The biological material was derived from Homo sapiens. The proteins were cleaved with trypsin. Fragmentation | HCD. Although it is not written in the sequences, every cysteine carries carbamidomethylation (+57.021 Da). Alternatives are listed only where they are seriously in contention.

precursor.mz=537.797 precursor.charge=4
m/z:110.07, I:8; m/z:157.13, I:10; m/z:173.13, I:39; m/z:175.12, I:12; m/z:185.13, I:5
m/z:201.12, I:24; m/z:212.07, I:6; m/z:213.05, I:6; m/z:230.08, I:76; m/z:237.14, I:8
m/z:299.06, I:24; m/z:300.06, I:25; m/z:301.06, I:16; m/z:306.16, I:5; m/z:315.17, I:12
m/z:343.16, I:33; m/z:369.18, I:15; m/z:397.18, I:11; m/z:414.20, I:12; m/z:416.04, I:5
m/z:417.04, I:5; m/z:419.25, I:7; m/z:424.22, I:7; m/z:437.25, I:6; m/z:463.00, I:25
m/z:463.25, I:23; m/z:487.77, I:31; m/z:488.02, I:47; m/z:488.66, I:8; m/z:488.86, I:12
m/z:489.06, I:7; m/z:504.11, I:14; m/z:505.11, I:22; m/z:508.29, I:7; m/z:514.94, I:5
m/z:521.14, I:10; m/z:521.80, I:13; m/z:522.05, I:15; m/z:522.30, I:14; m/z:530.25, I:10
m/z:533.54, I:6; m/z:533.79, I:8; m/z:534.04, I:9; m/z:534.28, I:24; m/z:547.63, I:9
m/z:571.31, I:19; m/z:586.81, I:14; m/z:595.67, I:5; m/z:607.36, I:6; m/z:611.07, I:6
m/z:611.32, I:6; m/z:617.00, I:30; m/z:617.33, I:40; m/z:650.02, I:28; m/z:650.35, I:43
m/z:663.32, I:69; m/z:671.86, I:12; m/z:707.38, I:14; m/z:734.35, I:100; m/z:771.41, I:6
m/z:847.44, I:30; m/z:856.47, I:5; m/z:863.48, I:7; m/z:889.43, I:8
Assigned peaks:
175.12,y1 +R
586.81,y8²⁺
671.86,y10²⁺ +GI
707.38,y11²⁺ +A
771.41,y12²⁺ +Q
547.63,y13³⁺ +V
856.47,y14²⁺ +A
571.31,y14³⁺
617.00,y15³⁺ +H
463.00,y15⁴⁺
650.02,y16³⁺ +V
487.77,y16⁴⁺
201.12,b2 +SI
437.25,b4 +VH
508.29,b5 +A
607.36,b6 +V
863.48,b9 +QAG
419.25,b4-H2O
173.13,a2
521.80,parent-CH4SO⁴⁺
533.54,parent-NH3⁴⁺
110.07,imm H
463.25,y15⁴⁺ 13C
488.02,y16⁴⁺ 13C
522.05,parent-CH4SO⁴⁺ 13C
522.30,parent-CH4SO⁴⁺ 13C2
533.79,parent-NH3⁴⁺ 13C
534.04,parent-NH3⁴⁺ 13C2
617.33,y15³⁺ 13C
650.35,y16³⁺ 13C
First choice: SIVHAVQAGIFVERM(+15.99)YRR (very high, 99%)
PTMs: oxidation on M15 | Cleavages seen: 10 of 17 | Observed mass: 2147.159 Da